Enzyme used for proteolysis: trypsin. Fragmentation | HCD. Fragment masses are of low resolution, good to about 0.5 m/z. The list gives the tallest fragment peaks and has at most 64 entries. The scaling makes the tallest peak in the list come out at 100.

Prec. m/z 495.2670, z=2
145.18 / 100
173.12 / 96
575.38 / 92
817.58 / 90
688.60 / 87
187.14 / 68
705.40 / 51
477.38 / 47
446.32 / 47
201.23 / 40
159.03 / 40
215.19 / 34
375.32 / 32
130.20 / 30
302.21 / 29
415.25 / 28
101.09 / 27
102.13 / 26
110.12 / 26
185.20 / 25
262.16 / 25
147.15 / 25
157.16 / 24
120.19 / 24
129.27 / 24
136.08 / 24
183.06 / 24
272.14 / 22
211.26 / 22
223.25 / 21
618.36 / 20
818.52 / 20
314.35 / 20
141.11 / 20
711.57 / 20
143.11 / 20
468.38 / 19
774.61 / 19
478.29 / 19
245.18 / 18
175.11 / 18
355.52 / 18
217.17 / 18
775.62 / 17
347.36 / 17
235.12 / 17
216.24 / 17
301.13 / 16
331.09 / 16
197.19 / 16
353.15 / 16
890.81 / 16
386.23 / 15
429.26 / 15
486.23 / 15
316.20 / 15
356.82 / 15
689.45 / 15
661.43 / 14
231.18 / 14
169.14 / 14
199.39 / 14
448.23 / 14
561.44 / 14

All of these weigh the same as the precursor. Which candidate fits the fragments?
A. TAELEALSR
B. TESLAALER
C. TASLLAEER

Answer: A

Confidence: confident
Peak assignments:
- a2, 145.18
- y1-18, 157.16
- b2, 173.12
- y1, 175.11
- y2-17, 245.18
- y2, 262.16
- b3, 302.21
- y3, 375.32
- b4, 415.25
- y4-17, 429.26
- y4, 446.32
- parent-18^2+, 486.23
- y5, 575.38
- y6, 688.60
- y6 M+1, 689.45
- y7, 817.58
- y7 M+1, 818.52